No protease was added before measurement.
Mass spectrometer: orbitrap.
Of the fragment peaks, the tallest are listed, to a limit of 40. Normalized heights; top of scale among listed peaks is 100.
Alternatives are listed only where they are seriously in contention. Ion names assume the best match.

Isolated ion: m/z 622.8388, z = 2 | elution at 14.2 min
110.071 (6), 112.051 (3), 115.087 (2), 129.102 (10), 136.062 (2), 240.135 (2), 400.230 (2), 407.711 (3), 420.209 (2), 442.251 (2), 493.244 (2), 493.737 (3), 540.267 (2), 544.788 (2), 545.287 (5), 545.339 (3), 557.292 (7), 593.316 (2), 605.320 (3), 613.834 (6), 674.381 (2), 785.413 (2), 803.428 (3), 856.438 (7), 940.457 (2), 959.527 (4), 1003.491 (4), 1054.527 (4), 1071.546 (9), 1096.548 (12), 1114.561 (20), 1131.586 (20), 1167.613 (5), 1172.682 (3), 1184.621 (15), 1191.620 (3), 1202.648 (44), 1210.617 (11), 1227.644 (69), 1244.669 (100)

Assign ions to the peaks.
545.339 -> y4; 674.381 -> y5; 803.428 -> y6; 959.527 -> y7; 544.788 -> y8²⁺; 442.251 -> b3; 856.438 -> b6; 493.244 -> b7²⁺; 557.292 -> b8²⁺; 785.413 -> y6-H2O; 1071.546 -> y8-NH3; 420.209 -> b6-NH3²⁺; 1096.548 -> b8-NH3; 613.834 -> precursor-H2O²⁺; 1244.669 -> precursor

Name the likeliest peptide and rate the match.
REREEREKL (almost certain, 99%)

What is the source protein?
Putative RNA-binding protein Luc7-like 2 (LUC7L2, Q9Y383), residues 250 to 258.

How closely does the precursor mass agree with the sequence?
The calculated value is m/z 622.8389, and the resulting error is -0.2 ppm.